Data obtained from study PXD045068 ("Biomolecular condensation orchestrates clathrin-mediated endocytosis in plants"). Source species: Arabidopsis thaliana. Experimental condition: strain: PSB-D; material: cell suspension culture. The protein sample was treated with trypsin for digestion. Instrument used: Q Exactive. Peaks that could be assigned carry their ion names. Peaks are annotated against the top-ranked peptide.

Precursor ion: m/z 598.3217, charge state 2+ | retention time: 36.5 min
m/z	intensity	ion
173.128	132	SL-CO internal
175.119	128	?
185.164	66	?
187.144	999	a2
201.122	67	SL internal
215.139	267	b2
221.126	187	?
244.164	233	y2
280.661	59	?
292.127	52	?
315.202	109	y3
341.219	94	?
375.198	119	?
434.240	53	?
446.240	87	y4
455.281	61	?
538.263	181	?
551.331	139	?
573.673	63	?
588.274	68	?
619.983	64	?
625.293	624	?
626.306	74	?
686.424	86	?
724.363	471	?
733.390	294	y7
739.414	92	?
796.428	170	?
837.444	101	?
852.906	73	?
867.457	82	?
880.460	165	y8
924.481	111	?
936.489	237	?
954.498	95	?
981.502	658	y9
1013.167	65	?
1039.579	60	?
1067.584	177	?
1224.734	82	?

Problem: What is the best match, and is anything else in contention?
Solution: TITFSSLMAPK
Confidence: firm, 99%
Apparently also in the isolation window: GVRPESIGASLVSYAER (3+, m/z 597.65): y1 175.12, y3 375.20, y4 538.26, y5 625.29, y6 724.36, b8 796.43, y7 837.44, y8 924.48, b10 954.50, b11 1067.58